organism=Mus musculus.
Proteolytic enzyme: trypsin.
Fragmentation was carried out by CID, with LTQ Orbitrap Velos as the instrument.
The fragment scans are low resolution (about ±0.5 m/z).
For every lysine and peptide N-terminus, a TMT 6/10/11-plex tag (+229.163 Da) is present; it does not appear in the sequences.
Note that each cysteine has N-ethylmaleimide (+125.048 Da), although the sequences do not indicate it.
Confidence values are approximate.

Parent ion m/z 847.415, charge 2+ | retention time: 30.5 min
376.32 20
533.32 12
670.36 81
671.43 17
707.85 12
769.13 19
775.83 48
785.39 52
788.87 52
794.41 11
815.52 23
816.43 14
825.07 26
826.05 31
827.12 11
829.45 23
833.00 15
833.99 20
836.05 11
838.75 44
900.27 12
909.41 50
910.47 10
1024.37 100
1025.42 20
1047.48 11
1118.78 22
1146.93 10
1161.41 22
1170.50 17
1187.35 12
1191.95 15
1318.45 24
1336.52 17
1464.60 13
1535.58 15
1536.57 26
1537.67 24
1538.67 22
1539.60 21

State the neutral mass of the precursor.
1692.815 Da, calculated as (m/z − 1.00728) × 2.

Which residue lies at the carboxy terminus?
Lysine, K.

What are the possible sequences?
SSENFDDYMK
Est. probability: 99%
Alternative assignments: nothing close

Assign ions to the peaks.
670.36: y3, 785.39: y4, 900.27: y5, 1047.48: y6, 1161.41: y7, 533.32: b3, 794.41: b5, 909.41: b6, 1024.37: b7, 1187.35: b8, 1318.45: b9, 1170.50: b8-NH3, 376.32: y1 or a2, 838.75: precursor-H2O++, 671.43: y3 isotope, 910.47: b6 isotope, 1025.42: b7 isotope

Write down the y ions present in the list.
y3, y4, y5, y6 and y7.

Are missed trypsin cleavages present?
No missed sites.

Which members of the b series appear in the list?
b3, b5, b6, b7, b8 and b9.